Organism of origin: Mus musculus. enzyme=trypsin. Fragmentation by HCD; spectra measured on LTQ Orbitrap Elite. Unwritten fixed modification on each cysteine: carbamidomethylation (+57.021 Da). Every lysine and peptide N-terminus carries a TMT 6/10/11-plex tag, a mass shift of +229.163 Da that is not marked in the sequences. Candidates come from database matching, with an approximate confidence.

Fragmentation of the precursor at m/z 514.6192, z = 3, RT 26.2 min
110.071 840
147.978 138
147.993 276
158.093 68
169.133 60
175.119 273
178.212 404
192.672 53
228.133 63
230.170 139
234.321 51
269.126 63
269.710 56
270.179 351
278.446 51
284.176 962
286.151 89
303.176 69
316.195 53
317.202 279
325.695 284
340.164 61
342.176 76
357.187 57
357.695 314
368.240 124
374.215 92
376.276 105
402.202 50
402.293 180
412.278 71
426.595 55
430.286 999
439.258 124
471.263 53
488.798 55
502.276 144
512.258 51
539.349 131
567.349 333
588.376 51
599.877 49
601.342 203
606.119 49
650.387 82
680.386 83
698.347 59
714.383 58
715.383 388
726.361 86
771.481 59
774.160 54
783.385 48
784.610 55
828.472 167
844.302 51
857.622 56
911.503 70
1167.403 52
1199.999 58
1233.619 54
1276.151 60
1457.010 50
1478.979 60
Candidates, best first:
* SLHM(ox)INVQAQR (0.99)
Mods: oxidation on M4; Formula: C62[13C]4H113N20[15N]O19S; Share of listed intensity explained: 65%; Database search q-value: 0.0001; From protein: Nebulin (Neb, A0A571BF58); Organism: Mus musculus; Neutral mass: 1540.836 Da; Order not fixed by the main ion series: none
Assigned peaks:
| m/z | ion |
|---|---|
| 430.286 | b2 |
| 284.176 | b3^2 |
| 110.071 | imm H |
| 715.383 | y6 |
| 567.349 | b3 |
| 357.695 | b4^2 |
| 317.202 | b1 |
| 175.119 | y1 |
| 601.342 | y5 |
| 402.293 | a2 |
| 828.472 | y7 |
| 502.276 | y4 |
| 230.170 | whole tag |
| 539.349 | a3 |
| 374.215 | y3 |
| 286.151 | y2-NH3 |
| 650.387 | b4-CH4SO |
| 342.176 | internal NVQ |
| 412.278 | b2-H2O |
| 911.503 | y8-CH4SO |
| 303.176 | y2 |
| 158.093 | y1-NH3 |
| 228.133 | internal IN |
| 698.347 | y6-NH3 |
| 714.383 | b4 |
| 357.187 | y3-NH3 |
| 471.263 | b6^2 |